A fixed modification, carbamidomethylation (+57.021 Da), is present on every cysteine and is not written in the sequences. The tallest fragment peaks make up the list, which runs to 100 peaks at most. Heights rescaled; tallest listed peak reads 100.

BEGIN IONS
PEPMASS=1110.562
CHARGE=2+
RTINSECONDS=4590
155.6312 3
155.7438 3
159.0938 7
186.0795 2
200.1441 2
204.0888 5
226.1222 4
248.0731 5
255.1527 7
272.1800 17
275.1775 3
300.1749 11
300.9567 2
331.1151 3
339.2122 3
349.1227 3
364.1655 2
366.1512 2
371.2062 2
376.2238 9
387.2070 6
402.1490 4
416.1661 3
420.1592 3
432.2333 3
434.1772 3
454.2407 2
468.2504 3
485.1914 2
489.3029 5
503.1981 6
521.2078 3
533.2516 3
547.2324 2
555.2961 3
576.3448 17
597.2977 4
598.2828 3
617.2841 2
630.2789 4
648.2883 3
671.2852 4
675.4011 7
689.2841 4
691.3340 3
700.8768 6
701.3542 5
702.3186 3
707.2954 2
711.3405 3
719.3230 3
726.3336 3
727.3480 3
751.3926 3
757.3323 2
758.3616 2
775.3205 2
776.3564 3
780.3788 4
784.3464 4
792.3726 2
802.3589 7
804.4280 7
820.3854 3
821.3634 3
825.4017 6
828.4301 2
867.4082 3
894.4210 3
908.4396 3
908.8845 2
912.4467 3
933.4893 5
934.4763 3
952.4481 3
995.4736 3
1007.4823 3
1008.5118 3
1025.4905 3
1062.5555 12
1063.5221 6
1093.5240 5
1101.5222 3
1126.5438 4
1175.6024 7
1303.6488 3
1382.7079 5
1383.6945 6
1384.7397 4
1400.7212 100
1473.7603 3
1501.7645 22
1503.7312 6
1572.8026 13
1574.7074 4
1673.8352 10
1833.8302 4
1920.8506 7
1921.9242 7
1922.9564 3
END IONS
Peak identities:
376.2238: y3
489.3029: y4
576.3448: y5
675.4011: y6
933.4893: y8
1175.6024: y10
1303.6488: y11
1400.7212: y12
700.8768: y12++
1501.7645: y13
751.3926: y13++
1572.8026: y14
1673.8352: y15
300.1749: b2
387.2070: b3
547.2324: b4
648.2883: b5
719.3230: b6
1382.7079: y12-H2O
1383.6945: y12-NH3
828.4301: y15-H2O++
908.4396: y16-H2O++
952.4481: y17-NH3++
1008.5118: y18-H2O++
630.2789: b5-H2O
802.3589: b7-H2O
272.1800: a2
1101.5222: p-H2O++
726.3336: PQIEEE internal
159.0938: Imm-W
Best hit: WLSCTATPQIEEEVSLTQK, 0.99
Formula: C96H154N24O34S
Monoisotopic mass: 2219.0780 Da
Share of listed intensity explained: 54%
Backbone bonds with an ion: 13 of 18
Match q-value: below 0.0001
Taxon: Homo sapiens

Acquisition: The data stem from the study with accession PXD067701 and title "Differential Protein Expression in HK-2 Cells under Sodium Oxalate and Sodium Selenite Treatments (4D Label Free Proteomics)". Sample source (organism): Homo sapiens. Sample details: strain: HK-2; material: cells; treatment: sodium oxalate. Enzymatic digestion was performed using trypsin. Acquired on Q Exactive with HCD.